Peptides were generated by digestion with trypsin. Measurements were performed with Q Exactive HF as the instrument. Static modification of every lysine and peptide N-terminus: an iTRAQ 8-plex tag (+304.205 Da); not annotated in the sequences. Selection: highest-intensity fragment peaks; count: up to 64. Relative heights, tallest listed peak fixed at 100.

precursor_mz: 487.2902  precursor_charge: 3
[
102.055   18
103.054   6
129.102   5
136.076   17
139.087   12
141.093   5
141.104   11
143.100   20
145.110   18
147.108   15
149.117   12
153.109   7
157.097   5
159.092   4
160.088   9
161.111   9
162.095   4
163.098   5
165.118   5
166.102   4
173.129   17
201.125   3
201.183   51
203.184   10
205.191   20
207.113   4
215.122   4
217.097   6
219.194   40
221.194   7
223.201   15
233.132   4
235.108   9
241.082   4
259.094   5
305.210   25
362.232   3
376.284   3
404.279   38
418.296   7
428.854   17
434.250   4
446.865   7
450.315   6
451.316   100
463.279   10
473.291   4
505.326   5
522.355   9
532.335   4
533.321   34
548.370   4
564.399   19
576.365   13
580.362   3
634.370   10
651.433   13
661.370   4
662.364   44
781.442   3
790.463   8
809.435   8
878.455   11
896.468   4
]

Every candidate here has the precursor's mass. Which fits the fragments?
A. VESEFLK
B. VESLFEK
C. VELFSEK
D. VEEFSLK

Answer: D
How many b and y ions does each candidate match? 5 for A, 4 for B, 4 for C and 8 for D.

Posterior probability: 99%
Annotated peaks: immonium E 102.06 | intact tag 305.21 | a1+ 376.28 | b1+ 404.28 | y1+ 451.32 | a2+ 505.33 | b2+ 533.32 | y2+ 564.40 | a3+ 634.37 | y3+ 651.43 | b3+ 662.36 | a4+ 781.44 | b4+ 809.44 | b5-H2O+ 878.46 | b5+ 896.47